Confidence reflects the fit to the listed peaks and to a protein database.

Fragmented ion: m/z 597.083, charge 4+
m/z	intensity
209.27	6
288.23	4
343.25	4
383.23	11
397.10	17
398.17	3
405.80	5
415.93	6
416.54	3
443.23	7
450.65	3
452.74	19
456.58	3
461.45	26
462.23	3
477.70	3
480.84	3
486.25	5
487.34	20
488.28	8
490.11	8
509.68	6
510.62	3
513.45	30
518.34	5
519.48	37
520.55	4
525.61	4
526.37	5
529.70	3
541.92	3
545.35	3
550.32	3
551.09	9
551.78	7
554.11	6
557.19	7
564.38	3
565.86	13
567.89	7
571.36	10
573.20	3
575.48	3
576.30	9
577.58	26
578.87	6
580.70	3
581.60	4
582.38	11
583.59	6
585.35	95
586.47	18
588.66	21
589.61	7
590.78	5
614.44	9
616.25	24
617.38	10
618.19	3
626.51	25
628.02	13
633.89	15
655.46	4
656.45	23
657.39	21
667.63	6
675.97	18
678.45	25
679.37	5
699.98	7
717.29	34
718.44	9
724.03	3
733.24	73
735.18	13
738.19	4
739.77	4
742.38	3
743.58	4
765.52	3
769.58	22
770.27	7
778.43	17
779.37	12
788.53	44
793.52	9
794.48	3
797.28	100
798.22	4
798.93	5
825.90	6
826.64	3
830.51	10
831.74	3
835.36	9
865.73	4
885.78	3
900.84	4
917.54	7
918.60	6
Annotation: no ion series assigned
Putative IDs: no confident match
Measured neutral mass: 2384.303 Da

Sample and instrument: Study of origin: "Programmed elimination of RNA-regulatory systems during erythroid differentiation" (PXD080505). Species in the dataset: Homo sapiens and Mus musculus. Conditions of this sample: material: sorted blood reticulocytes; method: TMT multiplexed, SPS-MS3 with FAIMS; fraction: BPRP fraction 09. Proteins were proteolysed with trypsin. The data were collected using CID fragmentation. MS2 resolution: low (0.5 m/z tolerance).